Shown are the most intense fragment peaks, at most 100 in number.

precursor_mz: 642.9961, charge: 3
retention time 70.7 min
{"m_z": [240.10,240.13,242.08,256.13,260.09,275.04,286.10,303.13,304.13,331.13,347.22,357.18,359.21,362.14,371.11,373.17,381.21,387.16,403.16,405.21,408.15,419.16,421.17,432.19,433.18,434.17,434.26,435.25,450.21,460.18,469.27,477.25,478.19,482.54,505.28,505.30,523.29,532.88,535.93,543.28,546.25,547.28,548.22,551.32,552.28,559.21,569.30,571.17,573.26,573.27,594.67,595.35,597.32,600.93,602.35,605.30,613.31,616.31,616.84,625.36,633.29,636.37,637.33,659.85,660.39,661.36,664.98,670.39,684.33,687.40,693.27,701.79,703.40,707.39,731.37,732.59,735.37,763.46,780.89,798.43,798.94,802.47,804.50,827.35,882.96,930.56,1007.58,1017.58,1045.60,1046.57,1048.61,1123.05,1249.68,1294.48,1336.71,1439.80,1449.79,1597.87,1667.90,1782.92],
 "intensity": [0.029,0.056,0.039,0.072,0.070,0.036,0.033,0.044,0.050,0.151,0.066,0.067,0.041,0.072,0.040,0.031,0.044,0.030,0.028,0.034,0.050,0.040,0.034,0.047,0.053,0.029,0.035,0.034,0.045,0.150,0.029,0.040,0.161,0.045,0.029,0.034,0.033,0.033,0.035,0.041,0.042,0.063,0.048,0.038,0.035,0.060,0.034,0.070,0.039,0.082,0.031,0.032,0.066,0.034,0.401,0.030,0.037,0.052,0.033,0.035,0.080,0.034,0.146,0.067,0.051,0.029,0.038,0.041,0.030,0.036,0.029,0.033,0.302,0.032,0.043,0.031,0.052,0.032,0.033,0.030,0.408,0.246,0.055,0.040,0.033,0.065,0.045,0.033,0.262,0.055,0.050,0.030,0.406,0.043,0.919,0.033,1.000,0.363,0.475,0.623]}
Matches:
  GSDAFISGFDKVTPASISK [0.99]
Modified residues: none
Theoretical neutral mass: 1925.9735 Da
Precursor mass error: -3.6 ppm
Explained intensity: 66%
Cleavages seen: 14 of 18
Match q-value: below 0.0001
Protein match: Cytochrome b-c1 complex subunit 2, mitochondrial (qcr2, P78761)
Protein positions: 381-399
Protein's organism: Schizosaccharomyces pombe
Precursor neutral mass: 1925.966 Da
Order not shown by the fragments: G1-S2, G8-F9, I17-K19
Peak assignments:
mz,ion
1449.79,y14
1336.71,y13
1782.92,y17
1667.90,y16
798.94,y15^2
1249.68,y12
602.35,y6
703.40,y7
1045.60,y10
802.47,y8
478.19,b5
331.13,b4
460.18,b5-H2O
637.33,parent-NH3^3
256.13,internal PAS
260.09,b3
659.85,y13-H2O^2
347.22,y3
930.56,y9
303.13,a4
242.08,b3-H2O
573.26,b6-H2O
434.26,y4
421.17,internal SDAF
405.21,internal FISG
505.30,y5
616.84,y12-NH3^2
523.29,y10^2
882.96,y17-H2O^2

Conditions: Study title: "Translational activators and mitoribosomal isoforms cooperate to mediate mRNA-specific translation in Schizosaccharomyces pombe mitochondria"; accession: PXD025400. Source organism: Schizosaccharomyces pombe 927. The study identifies translational activators (Cbp7, Cbp8) and partners controlling Cytb and Cox1 synthesis in fission yeast mitochondria. cMyc-tagged Cbp7, Mrh5 and Ppr4 were immunoprecipitated from mitochondrial extracts, with an untagged wild type as control, and co-purifying proteins were identified by LC-MS/MS. Recorded for this sample: material: mitochondria; extract: anti-cMyc immunoprecipitate. Proteolysis was carried out with trypsin. The data come from timsTOF Pro.